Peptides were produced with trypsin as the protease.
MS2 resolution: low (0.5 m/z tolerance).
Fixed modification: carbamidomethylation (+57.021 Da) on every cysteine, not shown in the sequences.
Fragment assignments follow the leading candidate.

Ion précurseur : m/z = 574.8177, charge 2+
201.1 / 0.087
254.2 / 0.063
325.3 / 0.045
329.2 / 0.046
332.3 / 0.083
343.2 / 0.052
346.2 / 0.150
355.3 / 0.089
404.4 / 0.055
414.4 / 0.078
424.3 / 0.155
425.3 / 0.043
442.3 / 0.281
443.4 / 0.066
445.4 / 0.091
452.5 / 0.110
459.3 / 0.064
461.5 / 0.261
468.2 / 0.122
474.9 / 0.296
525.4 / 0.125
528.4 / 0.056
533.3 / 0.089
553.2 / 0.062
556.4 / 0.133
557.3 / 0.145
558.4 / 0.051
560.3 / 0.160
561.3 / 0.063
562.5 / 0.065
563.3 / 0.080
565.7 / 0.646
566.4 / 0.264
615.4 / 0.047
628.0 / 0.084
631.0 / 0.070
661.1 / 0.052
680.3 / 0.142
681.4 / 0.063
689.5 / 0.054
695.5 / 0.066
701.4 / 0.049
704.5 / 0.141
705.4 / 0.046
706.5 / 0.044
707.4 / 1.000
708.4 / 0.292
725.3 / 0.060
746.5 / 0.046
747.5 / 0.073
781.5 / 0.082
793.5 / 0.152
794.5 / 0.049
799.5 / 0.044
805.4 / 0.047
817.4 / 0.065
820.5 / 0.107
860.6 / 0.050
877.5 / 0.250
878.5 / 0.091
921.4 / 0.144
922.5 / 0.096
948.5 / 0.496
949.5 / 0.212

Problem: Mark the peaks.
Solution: y3 +GQK at 332.3 | y4 +I at 445.4 | y5 +D at 560.3 | y6 +F at 707.4 | y7 +I at 820.5 | y8 +G at 877.5 | y9 +A at 948.5 | y9(2+) at 474.9 | y10(2+) +T at 525.4 | b2 +VT at 201.1 | b4 +AG at 329.2 | b5 +I at 442.3 | b7 +FD at 704.5 | b8 +I at 817.4 | y6-H2O at 689.5 | b3-H2O at 254.2 | b5-H2O at 424.3 | b8-H2O at 799.5 | precursor-H2O(2+) at 565.7 | b5-H2O iso1 at 425.3 | b5 iso1 at 443.4 | b7 iso1 at 705.4 | y6 iso1 at 708.4 | y8 iso1 at 878.5 | y9 iso1 at 949.5

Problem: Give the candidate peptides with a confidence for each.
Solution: VTAGIFDIGQK [almost certain]